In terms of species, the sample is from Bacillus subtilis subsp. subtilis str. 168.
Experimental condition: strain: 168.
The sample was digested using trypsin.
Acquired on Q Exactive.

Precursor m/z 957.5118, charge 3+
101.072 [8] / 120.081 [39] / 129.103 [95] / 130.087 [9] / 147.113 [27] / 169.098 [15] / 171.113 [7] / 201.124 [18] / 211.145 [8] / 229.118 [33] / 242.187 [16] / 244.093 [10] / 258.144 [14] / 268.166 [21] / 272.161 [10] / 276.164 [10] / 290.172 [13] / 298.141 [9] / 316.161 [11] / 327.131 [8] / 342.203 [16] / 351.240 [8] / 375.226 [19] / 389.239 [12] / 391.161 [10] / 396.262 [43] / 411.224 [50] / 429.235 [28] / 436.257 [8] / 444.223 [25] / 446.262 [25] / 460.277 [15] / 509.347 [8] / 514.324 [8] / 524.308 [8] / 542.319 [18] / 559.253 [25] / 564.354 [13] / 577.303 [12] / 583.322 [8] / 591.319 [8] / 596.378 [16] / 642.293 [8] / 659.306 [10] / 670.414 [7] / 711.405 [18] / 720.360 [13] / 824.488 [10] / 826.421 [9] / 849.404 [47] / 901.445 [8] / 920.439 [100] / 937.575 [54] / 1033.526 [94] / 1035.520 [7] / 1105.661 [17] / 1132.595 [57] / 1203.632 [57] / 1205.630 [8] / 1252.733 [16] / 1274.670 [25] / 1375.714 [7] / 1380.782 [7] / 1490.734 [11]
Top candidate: IDLSLKPGLPAFQDTAAVLAEEMAVE(+14.02)K [moderate, 80%] / IDLSLKPGLPAFQDTAAVLAEE(+14.02)MAVEK [very weak, 10%]
The fragments leave the site open.
Organism: Bacillus subtilis
Measured neutral mass: 2869.514 Da
Interpreted peaks (first sequence):
mz,ion
920.44,y8+
129.10,y1-H2O+
1033.53,y9+
1132.60,y10+
1203.63,y11+
937.58,b9+
411.22,b4-H2O+
849.40,y7+
396.26,internal LKPG
120.08,imm F
229.12,b2+
429.24,b4+
147.11,y1+
559.25,internal PAFQD
444.22,internal PAFQ
1274.67,y12+
268.17,internal PGL
201.12,a2+
542.32,b5+
1105.66,b11+
242.19,internal LK
342.20,b3+
1252.73,b12+
169.10,internal PA
460.28,y4+
720.36,y6+
290.17,y2+
389.24,y3+
1490.73,y14+
244.09,internal QD
272.16,y2-H2O+
824.49,b8+
391.16,internal FQD
130.09,y1-NH3+
583.32,internal PGLPAF
591.32,y5+
524.31,b5-H2O+
514.32,a5+
436.26,internal PGLPA
101.07,imm Q
211.15,internal LP
1380.78,b13+
670.41,b6+
171.11,internal GL
1375.71,y13+